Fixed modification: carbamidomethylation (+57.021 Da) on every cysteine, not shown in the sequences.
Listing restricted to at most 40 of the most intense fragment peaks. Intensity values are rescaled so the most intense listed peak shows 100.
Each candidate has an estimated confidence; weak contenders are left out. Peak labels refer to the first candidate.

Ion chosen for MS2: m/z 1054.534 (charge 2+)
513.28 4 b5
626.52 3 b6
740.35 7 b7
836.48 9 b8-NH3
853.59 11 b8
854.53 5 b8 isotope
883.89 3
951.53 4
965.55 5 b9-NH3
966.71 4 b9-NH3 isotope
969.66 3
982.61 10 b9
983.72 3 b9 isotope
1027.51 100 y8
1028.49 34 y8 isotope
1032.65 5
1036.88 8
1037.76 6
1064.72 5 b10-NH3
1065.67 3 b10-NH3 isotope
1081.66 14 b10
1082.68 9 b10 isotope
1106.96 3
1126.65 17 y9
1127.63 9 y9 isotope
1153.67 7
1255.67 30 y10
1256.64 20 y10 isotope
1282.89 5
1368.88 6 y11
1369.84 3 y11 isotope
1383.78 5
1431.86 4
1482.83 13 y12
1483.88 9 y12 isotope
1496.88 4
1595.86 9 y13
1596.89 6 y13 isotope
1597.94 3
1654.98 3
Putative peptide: NIDAVINIEVPEEELMNR[+10.0083] [highly likely, 90%]
PTMs: a heavy SILAC label on R18
Elemental formula: C83[13C]6H148N20[15N]4O32S
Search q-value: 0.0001
Protein match: Adenylate kinase (adk, P65201)
Organism: Staphylococcus aureus
Neutral mass: 2107.053 Da
Order not fixed by the main ion series: N1-V5, P11-R18

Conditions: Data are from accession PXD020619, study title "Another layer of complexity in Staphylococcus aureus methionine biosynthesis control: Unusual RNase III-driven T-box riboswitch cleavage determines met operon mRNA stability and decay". The sample was taken from Staphylococcus aureus subsp. aureus str. Newman. Digestion protease: trypsin. These are CID spectra. MS2 resolution: low (0.5 m/z tolerance).